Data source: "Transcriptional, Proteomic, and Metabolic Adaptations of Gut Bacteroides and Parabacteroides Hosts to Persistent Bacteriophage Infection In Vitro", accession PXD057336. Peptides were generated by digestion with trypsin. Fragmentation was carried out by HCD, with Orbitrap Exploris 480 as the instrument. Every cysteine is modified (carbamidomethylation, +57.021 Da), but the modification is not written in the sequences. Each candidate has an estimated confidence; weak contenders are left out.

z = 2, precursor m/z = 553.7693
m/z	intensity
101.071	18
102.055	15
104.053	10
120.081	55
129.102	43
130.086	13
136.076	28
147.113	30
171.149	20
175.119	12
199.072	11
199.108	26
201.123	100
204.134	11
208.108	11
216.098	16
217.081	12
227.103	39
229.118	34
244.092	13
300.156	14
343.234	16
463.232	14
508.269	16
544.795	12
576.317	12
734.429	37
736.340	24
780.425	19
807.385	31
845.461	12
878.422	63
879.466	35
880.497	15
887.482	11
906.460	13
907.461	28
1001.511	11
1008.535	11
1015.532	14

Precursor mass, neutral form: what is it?
A neutral mass of 1105.524 Da follows from (m/z − 1.00728) × 2.

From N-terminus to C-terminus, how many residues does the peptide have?
Residue count: 10.

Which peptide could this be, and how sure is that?
DIAACLGQMK
Match confidence: 99%
Close rivals: n/a

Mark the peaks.
  147.113 y1
  463.232 y4
  576.317 y5
  807.385 y7
  878.422 y8
  229.118 b2
  300.156 b3
  129.102 y1-H2O
  130.086 y1-NH3
  201.123 a2
  101.071 Q immonium
  104.053 M immonium